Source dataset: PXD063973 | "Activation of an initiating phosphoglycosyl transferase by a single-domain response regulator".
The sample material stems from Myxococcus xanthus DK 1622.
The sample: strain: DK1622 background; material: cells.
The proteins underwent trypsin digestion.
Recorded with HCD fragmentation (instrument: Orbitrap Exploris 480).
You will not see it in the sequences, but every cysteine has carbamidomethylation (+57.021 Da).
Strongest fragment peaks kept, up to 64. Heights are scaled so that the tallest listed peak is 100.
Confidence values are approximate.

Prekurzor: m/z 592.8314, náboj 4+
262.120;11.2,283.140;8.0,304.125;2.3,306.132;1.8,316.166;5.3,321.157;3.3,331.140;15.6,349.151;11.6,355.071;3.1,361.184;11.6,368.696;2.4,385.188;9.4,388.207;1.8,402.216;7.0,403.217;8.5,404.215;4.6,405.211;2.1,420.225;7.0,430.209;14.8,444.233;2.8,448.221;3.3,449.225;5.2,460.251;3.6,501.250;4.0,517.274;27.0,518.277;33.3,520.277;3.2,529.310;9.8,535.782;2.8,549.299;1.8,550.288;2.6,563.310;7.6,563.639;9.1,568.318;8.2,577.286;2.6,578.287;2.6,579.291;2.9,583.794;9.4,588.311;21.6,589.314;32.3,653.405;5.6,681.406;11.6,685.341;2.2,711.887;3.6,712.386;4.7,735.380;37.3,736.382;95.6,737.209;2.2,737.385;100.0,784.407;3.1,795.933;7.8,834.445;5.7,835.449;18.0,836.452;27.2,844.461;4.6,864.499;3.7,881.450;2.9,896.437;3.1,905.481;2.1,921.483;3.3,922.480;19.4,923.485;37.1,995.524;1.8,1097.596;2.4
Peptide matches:
#1 SRLPNLPPAPDLPLDKDPGSLR [0.90]
PTMs: none
Calculated mass: 2367.2910 Da
Precursor mass error: +2.3 ppm
Explained intensity: 13%
Bond coverage: 7 of 21
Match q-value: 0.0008
Organism: Myxococcus xanthus
Order not fixed by the main ion series: S1-N5, P8-A9, P10-L12, P13-L14, D15-D17, P18-R22
Assigned peaks: 444.233 y8++ | 529.310 y5 | 549.299 y10++ | 563.310 y16+++ | 563.639 y16+++ isotope | 568.318 b5 | 681.406 b6 | 711.887 y13++ | 712.386 y13++ isotope | 795.933 y15++ | 835.449 y16-H2O++ | 844.461 y16++ | 1097.596 y10